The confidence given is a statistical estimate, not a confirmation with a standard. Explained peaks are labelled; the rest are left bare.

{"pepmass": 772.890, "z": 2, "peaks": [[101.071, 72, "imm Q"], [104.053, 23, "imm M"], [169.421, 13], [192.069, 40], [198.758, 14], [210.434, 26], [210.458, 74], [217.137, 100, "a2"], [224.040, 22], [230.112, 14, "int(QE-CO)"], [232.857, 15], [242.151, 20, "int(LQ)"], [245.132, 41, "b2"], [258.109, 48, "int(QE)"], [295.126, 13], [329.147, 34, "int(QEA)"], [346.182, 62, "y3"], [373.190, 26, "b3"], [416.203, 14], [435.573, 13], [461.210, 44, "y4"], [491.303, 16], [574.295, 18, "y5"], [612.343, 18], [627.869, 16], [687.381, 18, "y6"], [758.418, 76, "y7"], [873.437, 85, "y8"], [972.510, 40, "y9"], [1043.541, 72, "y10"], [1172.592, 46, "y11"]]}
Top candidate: MLQEAVDALIDNGR
P(correct): 0.99
PTMs: none | Formula: C64H109N19O23S | Share of listed intensity explained: 74% | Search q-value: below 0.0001 | Protein: DNA-directed RNA polymerase subunit beta' (rpoC, P37871) | Position in protein: 287-300 | Measured neutral mass: 1543.765 Da

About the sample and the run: The sample was prepared from Bacillus subtilis subsp. subtilis str. 168. Conditions of this sample: strain: 168. For digestion, trypsin was used. What were the spectra measured on? Q Exactive.